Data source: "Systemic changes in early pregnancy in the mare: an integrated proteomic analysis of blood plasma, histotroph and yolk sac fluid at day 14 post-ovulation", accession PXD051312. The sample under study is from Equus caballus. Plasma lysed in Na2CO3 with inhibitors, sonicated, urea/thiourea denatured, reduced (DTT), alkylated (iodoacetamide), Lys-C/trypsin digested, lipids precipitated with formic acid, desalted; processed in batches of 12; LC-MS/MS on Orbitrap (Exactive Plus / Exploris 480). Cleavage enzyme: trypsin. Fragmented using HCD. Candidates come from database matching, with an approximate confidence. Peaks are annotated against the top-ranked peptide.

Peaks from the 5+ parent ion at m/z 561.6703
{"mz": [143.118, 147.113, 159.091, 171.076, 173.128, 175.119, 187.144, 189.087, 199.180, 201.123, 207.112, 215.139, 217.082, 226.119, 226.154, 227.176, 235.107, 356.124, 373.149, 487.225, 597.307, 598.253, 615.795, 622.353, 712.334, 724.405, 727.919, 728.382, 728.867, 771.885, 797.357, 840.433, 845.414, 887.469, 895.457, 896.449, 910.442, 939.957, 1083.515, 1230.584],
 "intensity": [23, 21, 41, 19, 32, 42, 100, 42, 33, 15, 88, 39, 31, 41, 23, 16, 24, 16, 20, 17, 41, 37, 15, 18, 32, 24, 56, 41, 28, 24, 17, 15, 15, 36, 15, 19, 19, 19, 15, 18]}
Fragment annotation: y1 at 175.119, y5 at 597.307, y6 at 712.334, y7 at 840.433, y9 at 1083.515, y10 at 1230.584, y10 2+ at 615.795, y13 2+ at 771.885, y14 2+ at 845.414, b3 at 373.149, b5 at 598.253, immonium W at 159.091
Peptide candidates:
1) WADPQISESTFSPKFNEKDGHVER (probable, 90%)
Elemental formula: C124H182N34O41
Calculated mass: 2803.3202 Da
Mass error: -1.8 ppm
Explained intensity: 27%
Backbone bonds with an ion: 10 of 23
Observed mass: 2803.315 Da
Stretches of unproven order: W1-D3, P4-Q5, I6-T10, S12-K14, N16-E17, G20-E23